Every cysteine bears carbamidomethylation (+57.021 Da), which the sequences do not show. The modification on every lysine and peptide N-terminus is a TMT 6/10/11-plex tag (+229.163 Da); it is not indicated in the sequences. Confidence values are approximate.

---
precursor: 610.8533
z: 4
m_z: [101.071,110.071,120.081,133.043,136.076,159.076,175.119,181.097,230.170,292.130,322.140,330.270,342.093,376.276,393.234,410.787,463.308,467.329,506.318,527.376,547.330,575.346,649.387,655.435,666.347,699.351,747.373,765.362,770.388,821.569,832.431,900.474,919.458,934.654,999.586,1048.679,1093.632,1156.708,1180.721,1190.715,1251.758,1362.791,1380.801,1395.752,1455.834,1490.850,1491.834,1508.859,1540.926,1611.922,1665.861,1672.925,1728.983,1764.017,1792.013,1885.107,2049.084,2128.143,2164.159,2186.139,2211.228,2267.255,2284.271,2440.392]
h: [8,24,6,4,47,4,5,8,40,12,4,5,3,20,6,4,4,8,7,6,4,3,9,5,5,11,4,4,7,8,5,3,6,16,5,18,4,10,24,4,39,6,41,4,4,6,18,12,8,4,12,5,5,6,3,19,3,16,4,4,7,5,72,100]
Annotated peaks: 2440.392 [precursor]; 230.170 [tag ion]; 376.276 [y1]; 1885.107 [y13]; 649.387 [y3]; 1540.926 [y10]; 1764.017 [a14]; 999.586 [y7]; 1792.013 [b14]; 900.474 [b7]
Leading candidate: GPGDSTRPSKPGPVSWK (fairly high)
Modified residues: only the fixed ones
Molecular formula: C101[13C]12H181N26[15N]3O30
Calculated mass: 2439.3843 Da
Share of listed intensity explained: 27%
Cleavages seen: 5 of 16
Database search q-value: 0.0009
From protein: Protein SCO1 homolog, mitochondrial (SCO1, O75880)
Protein's organism: Homo sapiens
Neutral mass: 2439.384 Da

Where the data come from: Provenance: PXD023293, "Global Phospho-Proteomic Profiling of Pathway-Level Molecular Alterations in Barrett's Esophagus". Biological source: Homo sapiens. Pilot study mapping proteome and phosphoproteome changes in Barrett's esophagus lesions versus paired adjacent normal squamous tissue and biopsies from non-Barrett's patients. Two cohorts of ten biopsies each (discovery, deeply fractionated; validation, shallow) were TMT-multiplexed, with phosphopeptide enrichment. Recorded for this sample: material: esophageal biopsy; multiplexed: Barrett's esophagus, paired adjacent normal and non-Barrett's control biopsies. The protease here was trypsin. Note that the instrument was Q Exactive HF-X. Fragment peaks have been charge-reduced to 1+ wherever their charge could be determined.